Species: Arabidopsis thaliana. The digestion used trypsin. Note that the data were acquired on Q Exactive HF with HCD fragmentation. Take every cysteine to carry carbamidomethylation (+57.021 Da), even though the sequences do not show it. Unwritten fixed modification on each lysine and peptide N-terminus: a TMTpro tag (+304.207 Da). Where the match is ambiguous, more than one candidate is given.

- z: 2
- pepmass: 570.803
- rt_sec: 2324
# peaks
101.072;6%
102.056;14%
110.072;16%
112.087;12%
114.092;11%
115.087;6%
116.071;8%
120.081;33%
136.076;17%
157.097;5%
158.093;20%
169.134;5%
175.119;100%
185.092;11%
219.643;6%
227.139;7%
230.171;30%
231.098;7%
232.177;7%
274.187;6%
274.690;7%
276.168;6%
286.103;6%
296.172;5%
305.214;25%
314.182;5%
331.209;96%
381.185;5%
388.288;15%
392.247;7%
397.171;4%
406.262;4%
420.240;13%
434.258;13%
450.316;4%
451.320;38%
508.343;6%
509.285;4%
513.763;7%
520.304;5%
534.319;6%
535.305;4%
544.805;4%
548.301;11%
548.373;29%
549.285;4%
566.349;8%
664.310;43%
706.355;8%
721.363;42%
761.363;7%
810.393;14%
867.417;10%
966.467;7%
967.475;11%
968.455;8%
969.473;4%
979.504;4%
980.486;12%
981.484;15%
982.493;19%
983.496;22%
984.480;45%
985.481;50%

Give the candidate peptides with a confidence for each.
DGAFDGVR
Match confidence: 95%

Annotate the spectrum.
175.119 y1; 274.187 y2; 331.209 y3; 721.363 y7; 420.240 b1; 548.301 b3; 810.393 b5; 867.417 b6; 158.093 y1-NH3; 314.182 y3-NH3; 392.247 a1; 520.304 a3; 112.087 R-NH3 immonium; 120.081 F immonium; 305.214 whole tag

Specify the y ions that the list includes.
y1, y2, y3 and y7.